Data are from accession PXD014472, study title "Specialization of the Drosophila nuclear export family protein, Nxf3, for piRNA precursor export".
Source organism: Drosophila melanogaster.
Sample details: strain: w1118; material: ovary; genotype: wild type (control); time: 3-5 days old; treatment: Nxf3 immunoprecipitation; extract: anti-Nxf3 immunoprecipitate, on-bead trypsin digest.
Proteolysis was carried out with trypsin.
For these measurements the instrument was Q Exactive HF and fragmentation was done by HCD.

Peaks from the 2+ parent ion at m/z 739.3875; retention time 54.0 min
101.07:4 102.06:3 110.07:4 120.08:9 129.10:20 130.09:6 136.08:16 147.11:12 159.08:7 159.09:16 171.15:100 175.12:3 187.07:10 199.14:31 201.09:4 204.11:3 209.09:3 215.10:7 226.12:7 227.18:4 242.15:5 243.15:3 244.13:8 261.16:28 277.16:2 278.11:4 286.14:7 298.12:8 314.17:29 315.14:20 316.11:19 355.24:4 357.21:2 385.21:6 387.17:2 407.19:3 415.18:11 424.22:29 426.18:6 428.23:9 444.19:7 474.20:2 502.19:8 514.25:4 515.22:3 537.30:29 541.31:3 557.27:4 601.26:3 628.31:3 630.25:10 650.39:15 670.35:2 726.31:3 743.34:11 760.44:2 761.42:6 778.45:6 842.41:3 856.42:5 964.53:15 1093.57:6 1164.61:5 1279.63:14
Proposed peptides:
1. VVDAEWQILYNK: very high
Mods: none
Explained intensity: 87%
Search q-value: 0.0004
From protein: T-complex protein 1 subunit eta (CCT7, Q9VHL2)
Location: 265-276
Measured neutral mass: 1476.760 Da
Marked peaks: 147.11 = y_1; 261.16 = y_2; 424.22 = y_3; 537.30 = y_4; 650.39 = y_5; 778.45 = y_6; 964.53 = y_7; 1093.57 = y_8; 1164.61 = y_9; 1279.63 = y_10; 199.14 = b_2; 314.17 = b_3; 385.21 = b_4; 514.25 = b_5; 129.10 = y_1-H2O; 130.09 = y_1-NH3; 243.15 = y_2-H2O; 244.13 = y_2-NH3; 407.19 = y_3-NH3; 761.42 = y_6-NH3; 171.15 = a_2; 357.21 = a_4; 159.08 = int. DA-CO; 187.07 = int. DA; 201.09 = int. AE; 215.10 = int. VD; 227.18 = int. IL; 242.15 = int. QI; 277.16 = int. LY; 278.11 = int. YN; 286.14 = int. VDA; 315.14 = int. WQ; 316.11 = int. DAE; 355.24 = int. QIL; 415.18 = int. VDAE; 426.18 = int. EWQ-H2O; 428.23 = int. WQI; 444.19 = int. EWQ; 502.19 = int. DAEW; 515.22 = int. AEWQ; 541.31 = int. WQIL; 557.27 = int. EWQI; 101.07 = Q immonium; 102.06 = E immonium; 136.08 = Y immonium; 159.09 = W immonium